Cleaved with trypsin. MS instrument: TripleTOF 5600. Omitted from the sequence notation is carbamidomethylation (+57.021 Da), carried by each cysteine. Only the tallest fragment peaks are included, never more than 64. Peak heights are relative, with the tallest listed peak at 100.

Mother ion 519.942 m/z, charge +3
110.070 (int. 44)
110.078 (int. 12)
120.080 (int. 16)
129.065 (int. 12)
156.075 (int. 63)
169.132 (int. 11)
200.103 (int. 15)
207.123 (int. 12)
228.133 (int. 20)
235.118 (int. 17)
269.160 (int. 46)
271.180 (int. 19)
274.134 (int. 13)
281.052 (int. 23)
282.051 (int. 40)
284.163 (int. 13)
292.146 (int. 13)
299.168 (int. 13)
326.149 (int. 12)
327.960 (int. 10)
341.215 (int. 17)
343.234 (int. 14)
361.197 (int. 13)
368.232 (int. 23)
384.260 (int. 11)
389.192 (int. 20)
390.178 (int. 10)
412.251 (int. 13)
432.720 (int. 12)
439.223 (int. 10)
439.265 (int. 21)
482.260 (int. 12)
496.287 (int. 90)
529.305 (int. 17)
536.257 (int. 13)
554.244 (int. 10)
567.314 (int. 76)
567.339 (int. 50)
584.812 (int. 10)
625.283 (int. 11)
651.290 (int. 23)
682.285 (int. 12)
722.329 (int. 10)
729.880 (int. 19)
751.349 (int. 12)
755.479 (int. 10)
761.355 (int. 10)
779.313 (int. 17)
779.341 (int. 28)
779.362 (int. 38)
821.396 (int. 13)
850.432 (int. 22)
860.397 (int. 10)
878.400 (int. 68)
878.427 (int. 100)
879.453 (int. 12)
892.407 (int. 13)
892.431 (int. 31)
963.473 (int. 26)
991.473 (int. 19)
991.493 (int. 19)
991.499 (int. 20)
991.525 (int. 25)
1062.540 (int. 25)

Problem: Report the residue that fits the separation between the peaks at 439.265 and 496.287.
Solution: Gap: 57.022 | Match: glycine (G) | Residue mass: 57.021

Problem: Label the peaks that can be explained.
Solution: 156.075 (y1 +H), 269.160 (y2 +L), 368.232 (y3 +V), 439.265 (y4 +A), 496.287 (y5 +G), 567.314 (y6 +A), 284.163 (y6²⁺), 729.880 (y15²⁺), 821.396 (b8), 878.427 (b9 +G), 991.499 (b10 +I), 1062.540 (b11 +A), 860.397 (b9-H2O), 169.132 (a2), 129.065 (int(AG)), 200.103 (int(AGA)), 207.123 (int(PH-CO)), 228.133 (int(GAV)), 235.118 (int(PH)), 299.168 (int(GIAG)), 341.215 (int(GAVL)), 389.192 (int(PGPH)), 536.257 (int(PGPHF)), 651.290 (int(PGPHFD)), 110.070 (imm(H)), 120.080 (imm(F))

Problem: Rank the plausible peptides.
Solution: VPGPHFDAGIAGAVLH
Estimated confidence: firm

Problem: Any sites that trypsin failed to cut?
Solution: It has none.

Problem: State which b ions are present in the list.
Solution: b8, b9, b10 and b11.

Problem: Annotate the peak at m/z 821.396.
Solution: Peak at m/z 821.396, assigned b8: the first 8 residues (VPGPHFDA), charge 1+.

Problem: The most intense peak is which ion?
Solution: The identity of the m/z 878.427 peak is b9: the first 9 residues (VPGPHFDAG), charge 1+.